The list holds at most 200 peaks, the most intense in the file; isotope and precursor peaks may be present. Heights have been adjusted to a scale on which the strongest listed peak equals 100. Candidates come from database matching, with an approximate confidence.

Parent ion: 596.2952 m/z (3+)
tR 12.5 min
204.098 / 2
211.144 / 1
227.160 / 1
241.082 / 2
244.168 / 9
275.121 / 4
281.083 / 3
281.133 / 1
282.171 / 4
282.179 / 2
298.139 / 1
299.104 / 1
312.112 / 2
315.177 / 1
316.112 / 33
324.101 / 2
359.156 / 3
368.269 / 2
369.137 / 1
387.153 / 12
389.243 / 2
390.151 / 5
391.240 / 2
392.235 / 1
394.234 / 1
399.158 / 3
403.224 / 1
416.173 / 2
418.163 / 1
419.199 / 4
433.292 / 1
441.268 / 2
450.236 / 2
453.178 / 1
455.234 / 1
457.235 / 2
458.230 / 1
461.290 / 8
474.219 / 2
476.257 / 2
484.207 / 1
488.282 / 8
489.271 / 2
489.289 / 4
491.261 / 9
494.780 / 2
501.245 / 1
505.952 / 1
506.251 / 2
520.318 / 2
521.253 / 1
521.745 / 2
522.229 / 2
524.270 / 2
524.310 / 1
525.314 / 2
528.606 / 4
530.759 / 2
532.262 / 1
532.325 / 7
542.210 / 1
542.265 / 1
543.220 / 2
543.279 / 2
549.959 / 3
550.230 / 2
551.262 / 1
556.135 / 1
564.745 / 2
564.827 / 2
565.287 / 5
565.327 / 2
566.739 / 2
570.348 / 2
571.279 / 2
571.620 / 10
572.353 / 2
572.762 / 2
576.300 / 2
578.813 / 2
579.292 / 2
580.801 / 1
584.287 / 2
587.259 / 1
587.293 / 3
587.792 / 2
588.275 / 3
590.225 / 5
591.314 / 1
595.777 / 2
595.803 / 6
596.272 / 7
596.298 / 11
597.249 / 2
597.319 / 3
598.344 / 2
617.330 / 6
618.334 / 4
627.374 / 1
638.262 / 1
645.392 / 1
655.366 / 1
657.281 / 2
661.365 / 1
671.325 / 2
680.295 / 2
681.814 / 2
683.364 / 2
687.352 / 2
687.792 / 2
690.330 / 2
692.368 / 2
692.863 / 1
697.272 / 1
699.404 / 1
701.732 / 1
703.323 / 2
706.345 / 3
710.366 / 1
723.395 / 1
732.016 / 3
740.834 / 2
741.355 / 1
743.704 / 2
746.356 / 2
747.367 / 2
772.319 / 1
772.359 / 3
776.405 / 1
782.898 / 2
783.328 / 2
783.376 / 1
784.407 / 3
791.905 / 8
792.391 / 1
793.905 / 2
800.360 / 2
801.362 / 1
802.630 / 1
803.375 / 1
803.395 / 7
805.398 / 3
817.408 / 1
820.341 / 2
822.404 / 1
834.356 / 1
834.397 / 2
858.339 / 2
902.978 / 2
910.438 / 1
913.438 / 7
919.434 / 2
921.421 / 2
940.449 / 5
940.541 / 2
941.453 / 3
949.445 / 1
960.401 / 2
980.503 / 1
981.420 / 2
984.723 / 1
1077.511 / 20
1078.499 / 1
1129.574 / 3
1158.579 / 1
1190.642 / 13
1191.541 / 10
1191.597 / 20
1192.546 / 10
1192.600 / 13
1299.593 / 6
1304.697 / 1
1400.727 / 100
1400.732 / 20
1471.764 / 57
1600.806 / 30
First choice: GEEAPIIHHGEEPFPK
Confidence: 99%
Other candidates: none in contention
Calculated monoisotopic mass: 1785.8686 Da
Error: -2.7 ppm
Bond coverage: 12 of 15
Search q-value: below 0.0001
From protein: exo-alpha-sialidase (Amuc_1835, B2UN42)
Position in protein: 227-242
Taxon: Akkermansia muciniphila
Neutral mass: 1785.864 Da
Residues the ladder does not order: G1-E2, P15-K16
Annotated peaks:
244.168,y2
282.179,internal API
298.139,internal EAP
316.112,b3
359.156,a4
369.137,b4-H2O
387.153,b4
391.240,y3
461.290,internal PIIH
484.207,b5
488.282,y4
489.289,y4 isotope
491.261,y13^3
521.253,b10^2
587.293,y10-NH3^2
587.792,y10-NH3^2 isotope
596.298,precursor^3
598.344,internal PIIHH
617.330,y5
618.334,y5 isotope
655.366,internal PIIHHG
692.368,b7-H2O
710.366,b7
772.359,b14^2
791.905,y14-H2O^2
792.391,y14-NH3^2
803.395,y7
940.449,y8
941.453,y8 isotope
1077.511,y9
1299.593,b12
1400.732,y12
1471.764,y13
1600.806,y14

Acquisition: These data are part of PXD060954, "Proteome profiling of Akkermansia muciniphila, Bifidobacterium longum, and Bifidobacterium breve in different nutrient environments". organism=Akkermansia muciniphila ATCC BAA-835. Recorded for this sample: strain: ATCC BAA-835; treatment: monoculture; medium: BHI base medium; material: cell pellet; time: 24 h. Enzymatic digestion was performed using trypsin. The data come from timsTOF Pro.